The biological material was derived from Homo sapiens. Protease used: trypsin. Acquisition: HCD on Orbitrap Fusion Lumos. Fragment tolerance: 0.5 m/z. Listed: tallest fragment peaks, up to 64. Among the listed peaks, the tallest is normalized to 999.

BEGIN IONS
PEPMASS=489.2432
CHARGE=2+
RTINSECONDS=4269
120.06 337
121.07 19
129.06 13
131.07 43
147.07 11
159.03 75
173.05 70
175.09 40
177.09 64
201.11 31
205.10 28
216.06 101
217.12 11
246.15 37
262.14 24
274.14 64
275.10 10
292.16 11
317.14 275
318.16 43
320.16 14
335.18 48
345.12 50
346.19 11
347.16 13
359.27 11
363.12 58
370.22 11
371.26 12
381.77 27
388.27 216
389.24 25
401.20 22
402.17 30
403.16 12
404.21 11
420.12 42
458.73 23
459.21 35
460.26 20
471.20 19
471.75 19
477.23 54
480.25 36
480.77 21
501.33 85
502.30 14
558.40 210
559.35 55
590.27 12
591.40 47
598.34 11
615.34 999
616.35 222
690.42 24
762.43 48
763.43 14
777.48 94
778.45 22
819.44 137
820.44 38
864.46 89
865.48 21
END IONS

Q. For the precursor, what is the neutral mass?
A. 976.472 Da [(m/z − 1.00728) × 2].

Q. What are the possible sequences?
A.
- [Carbamyl]-DGFGGLAAAR: high, 85%

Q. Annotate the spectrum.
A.
mz,ion
120.06,immonium F
131.07,a(1)
159.03,b(1)
175.09,y(1)
216.06,b(2)
246.15,y(2)
317.14,y(3)
335.18,a(3)
345.12,b(3)-H2O
363.12,b(3)
381.77,y(8)++
388.27,y(4)
389.24,y(4) M+1
402.17,b(4)-H2O
403.16,b(4)-H2O M+1
420.12,b(4)
459.21,b(5)-H2O
477.23,b(5)
480.25,precursor-H2O++
501.33,y(5)
502.30,y(5) M+1
558.40,y(6)
559.35,y(6) M+1
590.27,b(6)
615.34,y(7)
616.35,y(7) M+1
762.43,y(8)
763.43,y(8) M+1
819.44,y(9)
820.44,y(9) M+1